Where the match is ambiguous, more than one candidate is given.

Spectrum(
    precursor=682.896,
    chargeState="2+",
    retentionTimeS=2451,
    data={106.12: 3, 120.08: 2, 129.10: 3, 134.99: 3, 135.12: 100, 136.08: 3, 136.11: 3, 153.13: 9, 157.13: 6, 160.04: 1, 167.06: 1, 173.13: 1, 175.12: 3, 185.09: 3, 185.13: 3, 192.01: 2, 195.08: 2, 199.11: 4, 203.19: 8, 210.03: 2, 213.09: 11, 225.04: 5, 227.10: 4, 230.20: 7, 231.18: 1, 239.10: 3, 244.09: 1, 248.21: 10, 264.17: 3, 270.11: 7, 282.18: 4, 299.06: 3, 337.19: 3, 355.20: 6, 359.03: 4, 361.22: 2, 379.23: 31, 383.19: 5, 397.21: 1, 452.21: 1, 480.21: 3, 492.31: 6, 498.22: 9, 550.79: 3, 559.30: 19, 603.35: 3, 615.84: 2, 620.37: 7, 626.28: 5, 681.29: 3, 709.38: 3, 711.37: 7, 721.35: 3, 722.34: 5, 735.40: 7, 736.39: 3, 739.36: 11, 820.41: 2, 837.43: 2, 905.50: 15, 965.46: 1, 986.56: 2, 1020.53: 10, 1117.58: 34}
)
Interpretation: K[Label:13C(6)]LPDGIDQLPEK[Label:13C(6)]
Confidence: high, 99%
Modifications: a heavy SILAC label on K1 and a heavy SILAC label on K12
Monoisotopic mass: 1363.7750 Da
Share of listed intensity explained: 68%
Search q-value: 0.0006
Protein match: MORC family CW-type zinc finger protein 3 (Morc3, F7BJB9)
Protein positions: 421-432
Residues the ladder does not order: G5-I6
Explained peaks:
135.12: y1-H2O
136.11: y1-NH3
153.13: y1
230.20: b2-H2O
231.18: b2-NH3
248.21: b2
264.17: y2-H2O
270.11: int PDG
282.18: y2
361.22: y3-H2O
379.23: y3
383.19: int LPDG
492.31: y4
498.22: int PDGID
559.30: y10 2+
603.35: y5-NH3
615.84: y11 2+
620.37: y5
626.28: int PDGIDQ
735.40: y6
905.50: y8
986.56: b9
1020.53: y9
1117.58: y10

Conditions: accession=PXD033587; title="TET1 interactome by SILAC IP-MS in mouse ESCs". The origin of the sample is Mus musculus. Sample details: material: embryonic stem cells; silac mix: Tet1 FLAG IP (light) vs empty vector IP (heavy). Cleaved with trypsin. MS2 spectra: HCD, acquired on LTQ Orbitrap Velos.